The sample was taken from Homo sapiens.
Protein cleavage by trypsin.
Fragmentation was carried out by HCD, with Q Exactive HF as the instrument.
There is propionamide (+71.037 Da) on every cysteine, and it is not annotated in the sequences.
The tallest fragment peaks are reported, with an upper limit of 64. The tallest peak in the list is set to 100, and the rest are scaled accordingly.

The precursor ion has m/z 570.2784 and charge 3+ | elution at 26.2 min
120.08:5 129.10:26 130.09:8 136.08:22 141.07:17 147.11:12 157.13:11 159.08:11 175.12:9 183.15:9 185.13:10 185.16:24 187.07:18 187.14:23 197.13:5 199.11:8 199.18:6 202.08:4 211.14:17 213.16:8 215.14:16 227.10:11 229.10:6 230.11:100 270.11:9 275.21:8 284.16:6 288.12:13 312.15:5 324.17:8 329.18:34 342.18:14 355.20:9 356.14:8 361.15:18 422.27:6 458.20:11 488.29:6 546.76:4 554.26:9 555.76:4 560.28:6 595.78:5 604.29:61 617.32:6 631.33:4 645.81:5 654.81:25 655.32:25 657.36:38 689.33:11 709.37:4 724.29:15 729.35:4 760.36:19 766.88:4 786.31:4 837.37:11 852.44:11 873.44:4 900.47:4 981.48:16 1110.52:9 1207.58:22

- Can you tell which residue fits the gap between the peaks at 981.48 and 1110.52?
  They sit 129.04 apart, and that matches glutamate (E) (residue mass 129.04).

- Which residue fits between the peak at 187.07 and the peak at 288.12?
  Spacing 101.05 -> threonine (T), residue mass 101.05.

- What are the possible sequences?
  1. ADTLTPEECQQFKK (0.99)

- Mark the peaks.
  604.29: y9++ | 129.10: y1-H2O+ | 655.32: y10++ isotope | 654.81: y10++ | 1207.58: y9+ | 187.07: b2+ | 981.48: y7+ | 288.12: b3+ | 147.11: y1+ | 159.08: a2+ | 852.44: y6+ | 1110.52: y8+ | 270.11: b3-H2O+ | 275.21: y2+ | 130.09: y1-NH3+ | 356.14: PEE internal | 422.27: y3+ | 120.08: Imm-F | 595.78: y9-NH3++ | 645.81: y10-H2O++ | 555.76: y8++ | 546.76: y8-H2O++ | 786.31: PEECQQ internal

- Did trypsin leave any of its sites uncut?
  Uncut after K13; total 1.